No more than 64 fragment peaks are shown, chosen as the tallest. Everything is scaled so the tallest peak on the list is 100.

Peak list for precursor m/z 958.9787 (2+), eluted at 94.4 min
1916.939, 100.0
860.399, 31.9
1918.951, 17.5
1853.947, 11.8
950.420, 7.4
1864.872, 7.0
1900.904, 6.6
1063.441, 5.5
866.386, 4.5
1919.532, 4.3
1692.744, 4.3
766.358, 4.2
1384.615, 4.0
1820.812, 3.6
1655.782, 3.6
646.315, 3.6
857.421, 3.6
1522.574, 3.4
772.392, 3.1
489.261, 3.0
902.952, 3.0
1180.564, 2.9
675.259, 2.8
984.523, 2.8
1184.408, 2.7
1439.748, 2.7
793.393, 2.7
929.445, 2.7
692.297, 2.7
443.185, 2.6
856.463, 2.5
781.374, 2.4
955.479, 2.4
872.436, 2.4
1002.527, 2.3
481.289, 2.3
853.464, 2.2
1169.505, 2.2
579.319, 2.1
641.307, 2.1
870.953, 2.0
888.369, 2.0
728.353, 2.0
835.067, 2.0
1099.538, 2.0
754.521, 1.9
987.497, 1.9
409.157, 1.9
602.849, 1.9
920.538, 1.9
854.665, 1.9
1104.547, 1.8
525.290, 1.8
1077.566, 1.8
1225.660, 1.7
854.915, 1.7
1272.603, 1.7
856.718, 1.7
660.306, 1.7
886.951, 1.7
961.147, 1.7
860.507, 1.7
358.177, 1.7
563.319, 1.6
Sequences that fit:
#1 WFGSDVLQQPLPSM(+15.99)PAK, 90%
Modifications: oxidation on M14
Chemical formula: C88H133N21O25S
Theoretical neutral mass: 1915.9502 Da
Precursor error: -3.8 ppm
Share of listed intensity explained: 37%
Bond coverage: 5 of 16
Protein match: Eukaryotic translation initiation factor 4E transporter (EIF4ENIF1, Q9NRA8)
Residues whose order the peaks leave open: W1-S4, D5-V6, L7-Q8, P10-L11, P12-K17
Assigned peaks: p+ at 1916.939, y6+ at 646.315, y16-NH3++ at 857.421, y9+ at 984.523, y13+ at 1439.748, b6+ at 692.297, y8+ at 856.463, y11+ at 1225.660

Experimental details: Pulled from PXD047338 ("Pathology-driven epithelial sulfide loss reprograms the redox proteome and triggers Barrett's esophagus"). Taxon: Homo sapiens. The study examines protein persulfidation and total proteome changes in esophageal epithelium across healthy squamous, reflux-exposed (GERD) and metaplastic (Barrett's esophagus) tissue from patients. Experimental models altering hydrogen sulfide levels are also used. Protease: trypsin. Acquisition instrument: timsTOF Pro 2.